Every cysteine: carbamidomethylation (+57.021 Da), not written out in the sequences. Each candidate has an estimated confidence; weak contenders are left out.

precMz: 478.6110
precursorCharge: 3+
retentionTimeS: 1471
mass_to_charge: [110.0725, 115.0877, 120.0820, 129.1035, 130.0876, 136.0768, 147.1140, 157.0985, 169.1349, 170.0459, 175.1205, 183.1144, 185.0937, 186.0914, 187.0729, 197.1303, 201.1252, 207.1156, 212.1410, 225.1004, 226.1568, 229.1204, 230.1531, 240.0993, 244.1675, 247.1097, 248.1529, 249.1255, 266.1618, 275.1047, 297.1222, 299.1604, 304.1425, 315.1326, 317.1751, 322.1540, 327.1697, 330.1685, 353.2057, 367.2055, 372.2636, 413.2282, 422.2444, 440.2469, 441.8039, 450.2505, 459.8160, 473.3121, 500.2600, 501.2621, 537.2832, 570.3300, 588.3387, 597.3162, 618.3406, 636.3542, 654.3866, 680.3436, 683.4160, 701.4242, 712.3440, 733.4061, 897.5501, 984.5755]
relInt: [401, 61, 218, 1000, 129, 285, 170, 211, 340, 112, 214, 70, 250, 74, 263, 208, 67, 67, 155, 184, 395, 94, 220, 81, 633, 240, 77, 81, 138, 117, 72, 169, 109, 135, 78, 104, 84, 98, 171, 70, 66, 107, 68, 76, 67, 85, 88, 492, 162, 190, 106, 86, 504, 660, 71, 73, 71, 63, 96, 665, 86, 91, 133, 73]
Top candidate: PSHKSPVLDTKPK
Confidence: almost certain
Molecular formula: C64H108N18O19 | Mass error: +5.1 ppm | Taxon: Homo sapiens | Observed mass: 1432.811 Da | Residues whose order the peaks leave open: P1-S2, P6-V7
Peak identities: 110.0725 -> H immonium, 129.1035 -> y1-H2O, 130.0876 -> y1-NH3, 147.1140 -> y1, 157.0985 -> a2, 185.0937 -> b2, 226.1568 -> y2-H2O, 244.1675 -> y2, 304.1425 -> b3-H2O, 322.1540 -> b3, 330.1685 -> LDT internal, 367.2055 -> b7++, 372.2636 -> y3, 450.2505 -> b4, 473.3121 -> y4, 537.2832 -> b5, 570.3300 -> y5-H2O, 588.3387 -> y5, 654.3866 -> PVLDTK internal, 683.4160 -> y6-H2O, 701.4242 -> y6, 733.4061 -> b7, 897.5501 -> y8, 984.5755 -> y9

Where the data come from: Derived from Homo sapiens. Acquired with HCD fragmentation.